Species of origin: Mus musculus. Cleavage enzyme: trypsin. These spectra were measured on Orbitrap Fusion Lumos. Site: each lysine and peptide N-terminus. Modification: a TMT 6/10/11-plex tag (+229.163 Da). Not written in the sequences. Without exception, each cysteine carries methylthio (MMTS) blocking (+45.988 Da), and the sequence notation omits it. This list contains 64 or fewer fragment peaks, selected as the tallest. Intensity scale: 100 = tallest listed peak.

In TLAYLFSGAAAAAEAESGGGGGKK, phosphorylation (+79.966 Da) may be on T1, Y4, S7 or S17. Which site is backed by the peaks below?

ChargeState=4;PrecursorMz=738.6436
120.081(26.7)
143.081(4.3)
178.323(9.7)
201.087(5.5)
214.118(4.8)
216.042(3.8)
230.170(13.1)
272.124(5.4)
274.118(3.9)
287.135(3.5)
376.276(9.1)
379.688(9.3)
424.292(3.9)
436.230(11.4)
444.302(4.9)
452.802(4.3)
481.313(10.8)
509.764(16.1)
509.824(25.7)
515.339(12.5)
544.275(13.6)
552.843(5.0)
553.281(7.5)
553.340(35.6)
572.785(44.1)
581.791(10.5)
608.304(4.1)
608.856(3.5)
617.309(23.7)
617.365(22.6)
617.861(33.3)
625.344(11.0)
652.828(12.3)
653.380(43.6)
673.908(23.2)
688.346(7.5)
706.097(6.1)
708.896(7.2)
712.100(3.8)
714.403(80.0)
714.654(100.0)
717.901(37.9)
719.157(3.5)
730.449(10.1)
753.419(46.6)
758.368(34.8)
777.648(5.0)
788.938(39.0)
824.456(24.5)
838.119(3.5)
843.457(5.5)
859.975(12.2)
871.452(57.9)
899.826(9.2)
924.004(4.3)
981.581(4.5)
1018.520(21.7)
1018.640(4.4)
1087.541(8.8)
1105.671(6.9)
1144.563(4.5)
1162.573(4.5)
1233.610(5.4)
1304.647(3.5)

The signal assigned to b2 at 444.302 and b3 at 515.339 is compatible with Y4 and not with T1. A modification at Y4 accounts for b4 at 758.368, b5 at 871.452 and b6 at 1018.520, whereas one at S7 does not. Looking at y10 2+ at 653.380, y12 2+ at 753.419 and b5 at 871.452, the match is with Y4, not with S17. The modification lies on Y4, hence TLAY[Phospho]LFSGAAAAAEAESGGGGGKK.

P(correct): 0.99
Annotated peaks: 871.45 = b5, 753.42 = y12 2+, 653.38 = y10 2+, 788.94 = y13 2+, 717.90 = y11 2+, 553.34 = y8 2+, 758.37 = b4, 617.86 = y9 2+, 120.08 = immonium F, 509.82 = y7 2+, 824.46 = y14 2+, 1018.52 = b6, 230.17 = intact tag, 515.34 = b3, 859.98 = y15 2+, 481.31 = y6 2+, 376.28 = y1, 1087.54 = b7-H2O, 708.90 = y11-H2O 2+, 1105.67 = y8, 201.09 = AE internal, 843.46 = a5, 1233.61 = b9, 272.12 = AAE internal, 444.30 = b2, 214.12 = AAA internal, 1162.57 = b8, 1144.56 = b8-H2O, 1018.64 = y7, 143.08 = AA internal, 452.80 = y5 2+, 924.00 = y17 2+, 424.29 = y4 2+, 216.04 = immonium Y(ph), 608.86 = y9-H2O 2+, 287.14 = SGAA internal, 1304.65 = b10